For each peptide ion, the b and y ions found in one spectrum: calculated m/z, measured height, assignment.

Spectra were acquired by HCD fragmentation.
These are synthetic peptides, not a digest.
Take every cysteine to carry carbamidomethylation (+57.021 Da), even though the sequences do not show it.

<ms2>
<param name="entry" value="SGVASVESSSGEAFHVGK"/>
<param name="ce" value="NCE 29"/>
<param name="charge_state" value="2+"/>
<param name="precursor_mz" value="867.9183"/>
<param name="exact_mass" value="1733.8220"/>
<Mz>145.061 147.113 204.134 244.129 303.203 315.166 402.198 440.262 466.235 501.267 587.330 617.789 630.309 658.367 667.323 710.839 717.341 746.357 787.410 795.892 844.431 931.463 1018.495 1105.527 1148.507 1234.570 1295.575 1333.638 1420.670 1432.634 1491.707 1531.702</Mz>
<intensity>20 40 330 640 220 310 260 380 30 90 180 60 70 170 70 200 30 330 60 50 260 330 380 760 20 1000 20 340 370 80 110 80</intensity>
<ann>"b_2" "y_1" "y_2" "b_3" "y_3" "b_4" "b_5" "y_4" "y_9++" "b_6" "y_5" "y_12++" "b_7" "y_6" "y_13++" "y_14++" "b_8" "y_15++" "y_7" "y_16++" "y_8" "y_9" "y_10" "y_11" "b_13" "y_12" "b_14" "y_13" "y_14" "b_15" "y_15" "b_16"</ann>
</ms2>

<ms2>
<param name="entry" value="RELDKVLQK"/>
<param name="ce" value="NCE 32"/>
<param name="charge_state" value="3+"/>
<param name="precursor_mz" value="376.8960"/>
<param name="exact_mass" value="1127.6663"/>
<Mz>147.113 275.171 286.151 308.213 388.255 399.235 427.758 487.324 514.262 642.357 741.425</Mz>
<intensity>310 180 400 30 350 310 60 180 1000 400 50</intensity>
<ann>"y_1" "y_2" "b_2" "y_5++" "y_3" "b_3" "b_7++" "y_4" "b_4" "b_5" "b_6"</ann>
</ms2>

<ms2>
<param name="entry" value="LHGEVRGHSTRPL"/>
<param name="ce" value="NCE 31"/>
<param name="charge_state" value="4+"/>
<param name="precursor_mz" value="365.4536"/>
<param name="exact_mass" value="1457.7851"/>
<Mz>229.155 251.150 296.160 308.172 341.533 355.701 375.206 384.212 385.256 403.555 437.214 443.237 443.736 449.241 462.262 486.303 511.796 573.336 576.318 604.828 710.394 767.416</Mz>
<intensity>170 220 30 20 130 20 10 20 140 240 40 170 30 1000 40 240 290 330 70 630 20 40</intensity>
<ann>"y_2" "b_2" "b_8+++" "b_3" "y_9+++" "y_6++" "b_7++" "y_7++" "y_3" "y_11+++" "b_4" "b_12+++" "b_8++" "y_12+++" "y_8++" "y_4" "y_9++" "y_5" "y_10++" "y_11++" "y_6" "y_7"</ann>
</ms2>

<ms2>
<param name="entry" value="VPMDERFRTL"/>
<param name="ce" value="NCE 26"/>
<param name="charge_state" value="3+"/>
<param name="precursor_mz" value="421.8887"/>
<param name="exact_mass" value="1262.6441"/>
<Mz>132.102 346.714 411.235 443.196 468.749 534.269 582.795</Mz>
<intensity>20 10 260 10 50 230 1000</intensity>
<ann>"y_1" "y_5++" "y_6++" "b_4" "y_7++" "y_8++" "y_9++"</ann>
</ms2>

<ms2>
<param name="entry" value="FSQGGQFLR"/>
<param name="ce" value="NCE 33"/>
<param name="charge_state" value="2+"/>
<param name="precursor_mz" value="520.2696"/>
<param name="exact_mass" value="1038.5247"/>
<Mz>175.119 235.108 288.203 403.219 435.271 446.735 563.330 620.352 677.373 805.432 892.464</Mz>
<intensity>140 100 90 30 150 20 40 160 1000 430 350</intensity>
<ann>"y_1" "b_2" "y_2" "y_7++" "y_3" "y_8++" "y_4" "y_5" "y_6" "y_7" "y_8"</ann>
</ms2>

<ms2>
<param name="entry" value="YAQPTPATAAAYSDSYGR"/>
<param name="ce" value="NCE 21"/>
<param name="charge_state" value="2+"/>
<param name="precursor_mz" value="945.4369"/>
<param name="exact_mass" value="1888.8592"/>
<Mz>235.108 363.166 561.267 665.307 684.295 764.357 828.387 830.404 847.358 901.441 918.395 989.432 1060.469 1161.517 1329.607 1527.707</Mz>
<intensity>111 778 278 167 111 1000 500 56 111 111 111 111 111 56 500 778</intensity>
<ann>"b_2" "b_3" "b_5" "y_13++" "y_6" "y_15++" "y_16++" "b_8" "y_7" "b_9" "y_8" "y_9" "y_10" "y_11" "y_13" "y_15"</ann>
</ms2>

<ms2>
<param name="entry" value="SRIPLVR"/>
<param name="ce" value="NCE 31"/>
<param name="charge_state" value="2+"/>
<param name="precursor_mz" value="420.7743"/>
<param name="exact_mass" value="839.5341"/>
<Mz>175.119 227.642 242.666 244.140 274.187 299.208 357.224 377.258 387.271 484.324 567.361 597.408 666.430</Mz>
<intensity>740 50 120 220 40 10 170 60 50 1000 560 530 440</intensity>
<ann>"y_1" "b_4++" "y_4++" "b_2" "y_2" "y_5++" "b_3" "y_6++" "y_3" "y_4" "b_5" "y_5" "b_6"</ann>
</ms2>

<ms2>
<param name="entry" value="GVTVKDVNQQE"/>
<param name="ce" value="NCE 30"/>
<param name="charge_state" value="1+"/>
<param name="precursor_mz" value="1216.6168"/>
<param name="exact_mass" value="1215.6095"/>
<Mz>258.145 357.213 485.308 518.221 600.335 699.404 813.446 860.411 941.505 959.479 1060.527 1069.564</Mz>
<intensity>590 230 120 90 890 1000 400 510 260 140 180 230</intensity>
<ann>"b_3" "b_4" "b_5" "y_4" "b_6" "b_7" "b_8" "y_7" "b_9" "y_8" "y_9" "b_10"</ann>
</ms2>

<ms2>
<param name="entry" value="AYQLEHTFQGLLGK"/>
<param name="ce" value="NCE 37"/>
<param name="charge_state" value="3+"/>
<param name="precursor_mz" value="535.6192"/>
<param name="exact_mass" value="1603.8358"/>
<Mz>147.113 204.134 235.108 317.218 363.166 430.302 476.250 487.324 500.782 565.304 615.382 621.846 685.875 762.451 767.407 843.400 863.499 1000.557 1129.600 1175.548 1242.684</Mz>
<intensity>260 1000 270 540 70 70 10 290 300 60 120 120 60 250 40 10 330 160 90 10 20</intensity>
<ann>"y_1" "y_2" "b_2" "y_3" "b_3" "y_4" "b_4" "y_5" "y_9++" "y_10++" "y_6" "y_11++" "y_12++" "y_7" "y_13++" "b_7" "y_8" "y_9" "y_10" "b_10" "y_11"</ann>
</ms2>

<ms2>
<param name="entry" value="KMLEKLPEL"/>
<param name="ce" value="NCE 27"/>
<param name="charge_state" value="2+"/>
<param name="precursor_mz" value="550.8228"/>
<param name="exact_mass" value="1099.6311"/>
<Mz>132.102 260.143 261.145 358.197 373.227 420.754 421.255 471.281 485.276 486.775 502.269 599.376 630.364 728.419 743.448 840.501 841.503 969.544 972.543</Mz>
<intensity>67 178 67 1000 89 89 44 367 889 33 189 122 133 222 722 56 800 78 655</intensity>
<ann>"y_1" "b_2" "y_2" "y_3" "b_3" "b_7++" "y_7++" "y_4" "b_8++" "y_8++" "b_4" "y_5" "b_5" "y_6" "b_6" "b_7" "y_7" "b_8" "y_8"</ann>
</ms2>

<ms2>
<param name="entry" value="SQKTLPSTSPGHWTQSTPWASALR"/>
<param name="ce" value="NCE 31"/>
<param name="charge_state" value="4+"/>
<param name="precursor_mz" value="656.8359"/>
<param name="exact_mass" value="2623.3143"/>
<Mz>175.119 216.098 288.203 328.192 344.193 352.198 359.240 371.708 400.724 445.241 446.272 451.248 465.748 517.309 558.325 611.315 628.311 641.318 655.377 703.389 742.409 754.878 770.886 799.397 800.441 818.908 843.457 846.435 847.924 862.424 891.440 901.489 912.947 930.489 988.521 1116.580 1217.627 1403.707</Mz>
<intensity>80 130 10 20 60 10 40 20 780 80 300 20 30 640 190 30 20 10 20 410 30 90 20 20 1000 80 30 10 60 50 50 20 80 30 40 10 20 10</intensity>
<ann>"y_1" "b_2" "y_2" "b_6++" "b_3" "y_6++" "y_3" "b_7++" "y_7++" "b_4" "y_4" "y_8++" "b_9++" "y_5" "b_5" "b_12++" "y_17+++" "b_18+++" "b_6" "y_6" "b_7" "b_14++" "y_13++" "y_14++" "y_7" "b_15++" "b_8" "y_23+++" "y_15++" "b_16++" "y_16++" "y_8" "b_17++" "b_9" "y_9" "y_10" "y_11" "y_12"</ann>
</ms2>

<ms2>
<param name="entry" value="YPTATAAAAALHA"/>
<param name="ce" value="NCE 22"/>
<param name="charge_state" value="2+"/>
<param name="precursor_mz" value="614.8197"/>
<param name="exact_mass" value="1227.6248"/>
<Mz>227.114 261.123 362.171 411.235 433.208 482.272 484.762 533.288 553.309 570.296 605.293 624.346 676.330 695.383 747.367 796.431 867.468 889.441 968.516 1002.525</Mz>
<intensity>380 260 190 120 210 90 150 1000 230 700 140 340 90 230 80 340 200 90 380 110</intensity>
<ann>"y_2" "b_2" "b_3" "y_4" "b_4" "y_5" "y_11++" "y_12++" "y_6" "b_12++" "b_6" "y_7" "b_7" "y_8" "b_8" "y_9" "y_10" "b_10" "y_11" "b_11"</ann>
</ms2>

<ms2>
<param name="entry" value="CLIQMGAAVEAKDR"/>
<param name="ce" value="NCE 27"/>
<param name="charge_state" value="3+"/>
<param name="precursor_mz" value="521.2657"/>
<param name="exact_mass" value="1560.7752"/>
<Mz>175.119 245.143 274.122 290.146 309.664 359.198 387.206 394.717 418.241 430.235 458.746 489.278 515.265 524.266 588.296 618.321 644.838 646.305 701.380 703.327 717.389 774.364 788.426 845.401 859.463 916.485 1047.525</Mz>
<intensity>60 20 480 20 20 70 150 60 30 50 210 100 250 370 450 210 1000 20 70 30 120 30 90 40 30 130 140</intensity>
<ann>"y_1" "y_4++" "b_2" "y_2" "y_5++" "y_6++" "b_3" "y_7++" "y_3" "y_8++" "y_9++" "y_4" "b_4" "y_10++" "y_11++" "y_5" "y_12++" "b_5" "y_13++" "b_6" "y_6" "b_7" "y_7" "b_8" "y_8" "y_9" "y_10"</ann>
</ms2>